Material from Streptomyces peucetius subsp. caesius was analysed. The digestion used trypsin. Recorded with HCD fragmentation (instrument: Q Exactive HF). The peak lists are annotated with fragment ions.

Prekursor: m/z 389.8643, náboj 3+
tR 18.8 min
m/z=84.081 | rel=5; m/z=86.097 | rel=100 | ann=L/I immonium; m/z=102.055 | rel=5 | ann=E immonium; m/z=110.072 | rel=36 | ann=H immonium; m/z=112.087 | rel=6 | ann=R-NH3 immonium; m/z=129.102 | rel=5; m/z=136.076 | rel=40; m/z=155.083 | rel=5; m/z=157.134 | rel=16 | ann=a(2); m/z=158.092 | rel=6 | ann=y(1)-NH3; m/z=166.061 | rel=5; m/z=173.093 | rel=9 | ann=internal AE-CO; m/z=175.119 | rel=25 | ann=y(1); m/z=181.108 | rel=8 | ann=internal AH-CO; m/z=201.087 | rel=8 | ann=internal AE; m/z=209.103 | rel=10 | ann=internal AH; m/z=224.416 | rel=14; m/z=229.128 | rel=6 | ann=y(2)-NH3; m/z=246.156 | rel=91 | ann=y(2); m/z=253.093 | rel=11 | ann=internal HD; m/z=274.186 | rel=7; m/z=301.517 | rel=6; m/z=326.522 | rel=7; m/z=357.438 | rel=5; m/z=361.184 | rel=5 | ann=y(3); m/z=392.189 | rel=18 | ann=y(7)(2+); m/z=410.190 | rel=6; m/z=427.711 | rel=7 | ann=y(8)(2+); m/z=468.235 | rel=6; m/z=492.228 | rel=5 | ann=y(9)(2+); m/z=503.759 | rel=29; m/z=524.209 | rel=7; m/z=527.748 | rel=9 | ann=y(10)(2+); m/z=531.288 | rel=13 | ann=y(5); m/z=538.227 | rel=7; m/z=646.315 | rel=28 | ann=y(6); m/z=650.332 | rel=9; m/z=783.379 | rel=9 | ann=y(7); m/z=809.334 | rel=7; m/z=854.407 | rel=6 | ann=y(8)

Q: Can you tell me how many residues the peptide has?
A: It has 11 residues.

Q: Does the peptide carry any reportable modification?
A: No, nothing to report.

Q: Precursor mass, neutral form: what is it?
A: 1166.571 Da = 3 × (m/z − 1.00728).

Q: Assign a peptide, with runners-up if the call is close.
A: IAEAHDAVDAR
Match confidence: 0.99